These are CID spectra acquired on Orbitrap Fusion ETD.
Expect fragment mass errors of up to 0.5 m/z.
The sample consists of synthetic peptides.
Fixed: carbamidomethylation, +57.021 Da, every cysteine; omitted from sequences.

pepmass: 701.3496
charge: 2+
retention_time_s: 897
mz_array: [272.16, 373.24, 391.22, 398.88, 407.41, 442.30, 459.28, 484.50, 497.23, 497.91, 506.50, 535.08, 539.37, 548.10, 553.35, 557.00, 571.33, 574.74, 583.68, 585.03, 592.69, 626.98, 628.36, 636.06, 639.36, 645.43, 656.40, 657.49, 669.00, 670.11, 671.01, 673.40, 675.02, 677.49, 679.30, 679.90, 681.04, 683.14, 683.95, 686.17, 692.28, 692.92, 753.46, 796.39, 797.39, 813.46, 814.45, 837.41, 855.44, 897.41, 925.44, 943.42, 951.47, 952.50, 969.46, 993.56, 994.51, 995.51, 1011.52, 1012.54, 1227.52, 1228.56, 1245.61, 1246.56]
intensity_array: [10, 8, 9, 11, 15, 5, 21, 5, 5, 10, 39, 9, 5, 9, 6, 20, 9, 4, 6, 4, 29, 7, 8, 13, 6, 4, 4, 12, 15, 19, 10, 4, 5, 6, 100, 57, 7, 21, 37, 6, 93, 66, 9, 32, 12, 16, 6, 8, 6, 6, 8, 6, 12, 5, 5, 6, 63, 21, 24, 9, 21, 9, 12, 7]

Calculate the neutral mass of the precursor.
Applying (m/z − 1.00728) × 2 yields 1400.685 Da.

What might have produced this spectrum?
MSATPTPAGEGARR - 0.99

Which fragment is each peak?
272.16 [b3-H2O], 373.24 [b4-H2O], 391.22 [b4], 407.41 [y8++], 442.30 [y4-NH3], 459.28 [y4], 506.50 [y10++], 557.00 [y11++], 571.33 [b6-H2O or y5-NH3], 592.69 [y12++], 628.36 [y6-NH3], 636.06 [y13++], 645.43 [y6], 686.17 [b7], 692.28 [precursor-H2O++], 796.39 [b9-H2O or y8-NH3], 813.46 [y8], 897.41 [y9-NH3], 925.44 [b10-H2O], 943.42 [b10], 993.56 [y10-H2O], 994.51 [y10-NH3], 995.51 [y10-NH3 13C], 1011.52 [y10], 1012.54 [y10 13C], 1227.52 [b13], 1228.56 [b13 13C]

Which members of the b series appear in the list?
b4, b7, b10 and b13.

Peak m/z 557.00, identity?
The ion y11++ accounts for m/z 557.00: the last 11 residues (TPTPAGEGARR), charge 2+.

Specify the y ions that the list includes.
y4, y6, y8, y10, y11, y12 and y13.